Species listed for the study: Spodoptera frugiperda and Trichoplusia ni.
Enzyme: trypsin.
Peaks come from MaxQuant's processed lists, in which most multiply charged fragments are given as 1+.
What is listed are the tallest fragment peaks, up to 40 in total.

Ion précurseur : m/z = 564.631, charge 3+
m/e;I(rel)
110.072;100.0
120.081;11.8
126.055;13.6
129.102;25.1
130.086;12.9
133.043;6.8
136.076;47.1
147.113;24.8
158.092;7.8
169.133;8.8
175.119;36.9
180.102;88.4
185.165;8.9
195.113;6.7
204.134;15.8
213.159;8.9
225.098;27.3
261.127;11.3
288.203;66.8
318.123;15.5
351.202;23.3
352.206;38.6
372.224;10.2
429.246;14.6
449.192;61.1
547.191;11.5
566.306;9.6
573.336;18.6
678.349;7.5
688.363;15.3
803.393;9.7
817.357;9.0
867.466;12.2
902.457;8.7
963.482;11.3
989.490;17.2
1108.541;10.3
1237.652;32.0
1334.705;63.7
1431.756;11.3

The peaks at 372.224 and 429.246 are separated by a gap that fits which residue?
The gap is 57.022, which matches glycine (G), residue mass 57.021.

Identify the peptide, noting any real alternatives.
IM[Oxidation]PPPSSVTVTHGPGAK (confidence 99%)

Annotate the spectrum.
* 110.07 = imm. H
* 1334.71 = y_14
* 1237.65 = y_13
* 129.10 = y_1-H2O
* 147.11 = y_1
* 429.25 = y_5
* 130.09 = y_1-NH3
* 867.47 = y_9
* 1431.76 = y_15
* 261.13 = b_2
* 372.22 = y_4
* 566.31 = y_6